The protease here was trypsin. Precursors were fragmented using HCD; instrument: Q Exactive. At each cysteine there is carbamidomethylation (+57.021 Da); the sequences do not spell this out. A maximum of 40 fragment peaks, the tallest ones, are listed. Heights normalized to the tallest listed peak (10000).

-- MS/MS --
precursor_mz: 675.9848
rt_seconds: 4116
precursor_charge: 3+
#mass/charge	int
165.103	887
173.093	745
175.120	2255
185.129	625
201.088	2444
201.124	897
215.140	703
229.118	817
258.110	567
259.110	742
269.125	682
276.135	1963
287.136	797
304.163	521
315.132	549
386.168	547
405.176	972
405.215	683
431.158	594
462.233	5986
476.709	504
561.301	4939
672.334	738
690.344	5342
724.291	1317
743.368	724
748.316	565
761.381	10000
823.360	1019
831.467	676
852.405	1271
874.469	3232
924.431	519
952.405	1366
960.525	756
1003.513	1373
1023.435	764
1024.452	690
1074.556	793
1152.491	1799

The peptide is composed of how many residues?
Peptide length = 18 residues.

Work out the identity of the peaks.
175.120 = y1, 304.163 = y2, 405.215 = y3, 462.233 = y4, 561.301 = y5, 690.344 = y6, 761.381 = y7, 874.469 = y8, 1003.513 = y9, 1074.556 = y10, 276.135 = b2, 405.176 = b3, 724.291 = b6, 823.360 = b7, 952.405 = b8, 1023.435 = b9, 1152.491 = b10, 287.136 = y2-NH3, 672.334 = y6-H2O, 743.368 = y7-H2O, 259.110 = b2-NH3, 173.093 = internal-EA-CO, 185.129 = internal-IA, 201.088 = internal-EA, 201.124 = internal-VE-CO, 229.118 = internal-VE, 258.110 = internal-QE

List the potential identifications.
1. FQEFGDVEAEIAEVGTER 99%

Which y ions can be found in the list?
y1, y2, y3, y4, y5, y6, y7, y8, y9 and y10.

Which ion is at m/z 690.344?
m/z 690.344, ion y6, the last 6 residues (EVGTER), charge 1+.